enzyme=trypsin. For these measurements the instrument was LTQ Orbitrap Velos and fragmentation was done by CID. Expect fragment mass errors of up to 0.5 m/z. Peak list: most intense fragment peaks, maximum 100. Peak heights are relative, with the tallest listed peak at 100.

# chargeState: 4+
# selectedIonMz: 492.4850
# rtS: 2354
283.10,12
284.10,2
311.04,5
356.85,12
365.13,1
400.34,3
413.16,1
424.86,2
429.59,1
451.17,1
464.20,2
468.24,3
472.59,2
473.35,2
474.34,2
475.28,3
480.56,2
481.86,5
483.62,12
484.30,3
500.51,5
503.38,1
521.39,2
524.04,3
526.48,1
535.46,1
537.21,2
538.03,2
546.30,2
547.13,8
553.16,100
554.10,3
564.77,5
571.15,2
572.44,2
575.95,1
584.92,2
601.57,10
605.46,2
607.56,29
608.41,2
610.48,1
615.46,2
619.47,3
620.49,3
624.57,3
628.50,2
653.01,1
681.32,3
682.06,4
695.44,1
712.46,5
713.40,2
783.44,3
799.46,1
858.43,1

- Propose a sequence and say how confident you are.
  FYSAHGGGVEYSPFGHVR (confident)

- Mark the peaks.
    283.10 a2
  311.04 b2
  356.85 y6++
  468.24 y4
  546.30 y9++
  553.16 y16+++
  607.56 y17+++
  624.57 y11++
  681.32 y13++
  712.46 y6
  713.40 y6 13C

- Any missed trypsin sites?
  No.

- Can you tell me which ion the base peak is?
  The ion at m/z 553.16 is y16+++, corresponding to the last 16 residues (SAHGGGVEYSPFGHVR), charge 3+.

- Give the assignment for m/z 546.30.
  m/z 546.30 represents y9++, namely the last 9 residues (EYSPFGHVR), charge 2+.